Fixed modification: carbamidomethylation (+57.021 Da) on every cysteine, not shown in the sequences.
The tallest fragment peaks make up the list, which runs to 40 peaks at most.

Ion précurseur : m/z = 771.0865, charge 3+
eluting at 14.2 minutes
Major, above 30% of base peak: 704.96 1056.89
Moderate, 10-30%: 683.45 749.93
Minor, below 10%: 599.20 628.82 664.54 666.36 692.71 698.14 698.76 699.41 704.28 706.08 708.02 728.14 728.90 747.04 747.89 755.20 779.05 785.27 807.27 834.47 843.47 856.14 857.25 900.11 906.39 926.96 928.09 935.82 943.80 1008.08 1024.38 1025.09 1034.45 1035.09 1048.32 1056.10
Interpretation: AKPESLEPKKM(ox)EAASVVQQPK, probability 0.99
Theoretical neutral mass: 2310.2253 Da
Bonds covered: 5 of 20
Protein match: PTS system mannose-specific EIIAB component (C8U37_10881, A0A2T5IL11)
Location: 128-148
Organism: Trichococcus patagoniensis
Neutral mass: 2310.238 Da
Labelled peaks:
599.20	y5
704.96	y19+++
755.20	b7
785.27	y7
943.80	y17++
1056.89	y19++

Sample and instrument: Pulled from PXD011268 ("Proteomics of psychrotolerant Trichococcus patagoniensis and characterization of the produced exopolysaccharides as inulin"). The sample was obtained from Trichococcus patagoniensis. The study examines cold adaptation in the psychrotolerant bacterium Trichococcus patagoniensis, which grows best at 30 °C but can grow below 0 °C and produces exopolysaccharide in the cold. Proteomes of cells grown at 0 °C and 30 °C were compared in quadruplicate cultures. Each sample was split into 4 gel slices, and the exopolysaccharide was characterised. Conditions of this sample: strain: DSM 18806T; material: cells; treatment: growth at 30 °C; extract: French press lysate, in-gel tryptic digest; fraction: gel slice c. Digest: trypsin. Instrument: LTQ Orbitrap (fragmentation by CID). MS2 resolution: low (0.5 m/z tolerance).